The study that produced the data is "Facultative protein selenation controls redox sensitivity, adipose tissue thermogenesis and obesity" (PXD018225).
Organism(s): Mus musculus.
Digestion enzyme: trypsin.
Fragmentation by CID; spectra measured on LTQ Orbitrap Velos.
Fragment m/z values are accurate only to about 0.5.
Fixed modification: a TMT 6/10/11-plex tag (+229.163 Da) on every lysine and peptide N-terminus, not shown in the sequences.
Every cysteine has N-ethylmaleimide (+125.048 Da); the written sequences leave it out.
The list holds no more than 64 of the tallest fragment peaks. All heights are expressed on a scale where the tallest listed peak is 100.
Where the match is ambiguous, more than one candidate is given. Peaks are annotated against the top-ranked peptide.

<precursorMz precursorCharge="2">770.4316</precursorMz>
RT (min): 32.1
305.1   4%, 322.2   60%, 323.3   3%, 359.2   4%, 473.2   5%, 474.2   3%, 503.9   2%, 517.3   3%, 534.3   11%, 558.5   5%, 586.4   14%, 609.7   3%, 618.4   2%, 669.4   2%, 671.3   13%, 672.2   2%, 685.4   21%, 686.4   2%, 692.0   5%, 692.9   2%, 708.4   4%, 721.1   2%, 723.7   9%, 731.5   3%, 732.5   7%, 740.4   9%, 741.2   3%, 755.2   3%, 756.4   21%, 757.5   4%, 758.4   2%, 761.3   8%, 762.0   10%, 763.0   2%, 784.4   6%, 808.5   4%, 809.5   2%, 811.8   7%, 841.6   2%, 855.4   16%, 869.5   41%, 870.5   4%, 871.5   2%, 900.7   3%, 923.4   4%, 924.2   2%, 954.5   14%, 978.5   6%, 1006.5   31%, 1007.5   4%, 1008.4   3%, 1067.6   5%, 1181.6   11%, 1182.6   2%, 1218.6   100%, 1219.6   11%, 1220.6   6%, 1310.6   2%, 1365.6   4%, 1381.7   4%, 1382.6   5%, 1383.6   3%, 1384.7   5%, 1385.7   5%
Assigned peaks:
- y2+, 322.2
- y4+, 534.3
- y5+, 671.3
- y6+, 784.4
- y7+, 855.4
- y8+, 954.5
- y9+, 1067.6
- y10+, 1181.6
- b1+, 359.2
- b2+, 473.2
- b3+, 586.4
- b4+, 685.4
- b5+, 756.4
- b6+, 869.5
- b7+, 1006.5
- b9+, 1218.6
- b10+, 1365.6
- y2-NH3+, 305.1
- y4-NH3+, 517.3
- a3+, 558.5
- a6+, 841.6
- a7+, 978.5
- precursor-H2O++, 761.3
- y5+ iso1, 672.2
- b4+ iso1, 686.4
- b5+ iso1, 757.5
- b6+ iso1, 870.5
- b7+ iso1, 1007.5
- y10+ iso1, 1182.6
- b9+ iso1, 1219.6
Sequence: ENLVAIHPDFR [very high, 99%]
Molecular formula: C67[13C]4H111N18[15N]O19
Precursor error: +5.1 ppm
Intensity explained: 76%
Protein: von Willebrand factor A domain-containing protein 8 (Vwa8, Q8CC88)
Residues: 887-897
Neutral mass: 1538.849 Da
Order taken from the database: P8-D9